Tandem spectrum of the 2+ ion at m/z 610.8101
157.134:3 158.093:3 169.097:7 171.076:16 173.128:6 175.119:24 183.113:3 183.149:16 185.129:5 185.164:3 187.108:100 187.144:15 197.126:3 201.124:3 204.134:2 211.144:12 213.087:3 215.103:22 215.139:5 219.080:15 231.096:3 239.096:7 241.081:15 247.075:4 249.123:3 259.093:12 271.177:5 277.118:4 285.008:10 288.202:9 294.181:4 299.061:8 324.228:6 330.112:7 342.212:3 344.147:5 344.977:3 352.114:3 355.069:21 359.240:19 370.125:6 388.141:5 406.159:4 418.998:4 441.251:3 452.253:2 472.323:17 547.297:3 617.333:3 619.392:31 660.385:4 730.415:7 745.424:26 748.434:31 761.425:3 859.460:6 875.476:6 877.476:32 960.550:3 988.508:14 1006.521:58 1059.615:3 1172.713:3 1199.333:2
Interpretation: DVEEEFLALR, high
Theoretical neutral mass: 1219.6085 Da
Precursor error: -2.3 ppm
Share of listed intensity explained: 62%
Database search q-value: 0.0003
Species: Homo sapiens
Peptide ends: one end was not made by the enzyme
Ions assigned:
175.119: y_1+
288.202: y_2+
359.240: y_3+
472.323: y_4+
619.392: y_5+
748.434: y_6+
877.476: y_7+
1006.521: y_8+
215.103: b_2+
344.147: b_3+
158.093: y_1-NH3+
271.177: y_2-NH3+
342.212: y_3-NH3+
859.460: y_7-H2O+
988.508: y_8-H2O+
187.108: a_2+
157.134: internal LA-CO
185.129: internal LA
231.096: internal EE-CO
241.081: internal EE-H2O
249.123: internal EF-CO
259.093: internal EE
277.118: internal EF
406.159: internal EEF

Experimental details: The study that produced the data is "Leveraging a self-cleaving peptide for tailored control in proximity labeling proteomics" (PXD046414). Source organism: Homo sapiens. Sample conditions: material: cells; extract: streptavidin pull-down of biotinylated proteins. The protease used was trypsin. Acquisition was done on Q Exactive HF. Fragment peaks have been charge-reduced to 1+ wherever their charge could be determined.